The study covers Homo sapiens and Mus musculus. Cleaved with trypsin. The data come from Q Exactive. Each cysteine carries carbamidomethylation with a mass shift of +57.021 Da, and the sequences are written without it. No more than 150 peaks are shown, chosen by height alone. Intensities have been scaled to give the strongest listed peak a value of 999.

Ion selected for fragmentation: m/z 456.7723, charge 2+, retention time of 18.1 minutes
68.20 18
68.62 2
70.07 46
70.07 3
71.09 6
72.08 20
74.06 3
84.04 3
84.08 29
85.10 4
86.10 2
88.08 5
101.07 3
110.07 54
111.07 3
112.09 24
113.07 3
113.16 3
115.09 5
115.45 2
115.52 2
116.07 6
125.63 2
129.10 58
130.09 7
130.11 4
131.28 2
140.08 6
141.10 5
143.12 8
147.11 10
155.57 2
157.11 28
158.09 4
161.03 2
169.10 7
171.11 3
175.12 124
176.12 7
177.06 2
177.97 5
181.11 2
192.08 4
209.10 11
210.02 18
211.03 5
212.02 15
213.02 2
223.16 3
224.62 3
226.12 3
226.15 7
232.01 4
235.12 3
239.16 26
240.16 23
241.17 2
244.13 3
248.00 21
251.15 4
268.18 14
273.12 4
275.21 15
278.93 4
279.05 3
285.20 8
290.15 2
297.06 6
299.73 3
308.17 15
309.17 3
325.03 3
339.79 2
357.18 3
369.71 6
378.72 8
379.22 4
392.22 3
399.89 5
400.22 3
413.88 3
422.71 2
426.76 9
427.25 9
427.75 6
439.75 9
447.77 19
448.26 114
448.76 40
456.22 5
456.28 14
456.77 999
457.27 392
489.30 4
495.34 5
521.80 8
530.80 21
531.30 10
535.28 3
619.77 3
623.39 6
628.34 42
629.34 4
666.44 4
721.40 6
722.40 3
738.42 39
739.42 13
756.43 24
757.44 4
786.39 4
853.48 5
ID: RKPQLDR 0.70
Identified fragments: 175.12 (y1) | 290.15 (y2) | 628.34 (y5) | 756.43 (y6) | 378.72 (y6(2+)) | 285.20 (b2) | 623.39 (b5) | 738.42 (b6) | 369.71 (b6(2+)) | 157.11 (y1-18) | 158.09 (y1-17) | 273.12 (y2-17) | 268.18 (b2-17) | 721.40 (b6-17) | 447.77 (p-18(2+)) | 448.26 (p-17(2+)) | 456.77 (p(2+)) | 226.12 (internal PQ) | 226.15 (internal KP) | 357.18 (internal QLD) | 70.07 (P immonium) | 84.04 (Q-17 immonium) | 84.08 (K-17 immonium) | 86.10 (L/I immonium) | 101.07 (Q immonium) | 112.09 (R-17 immonium) | 176.12 (y1 13C) | 379.22 (y6(2+) 13C) | 448.76 (p-17(2+) 13C) | 457.27 (p(2+) 13C) | 629.34 (y5 13C) | 722.40 (b6-17 13C) | 739.42 (b6 13C) | 757.44 (y6 13C)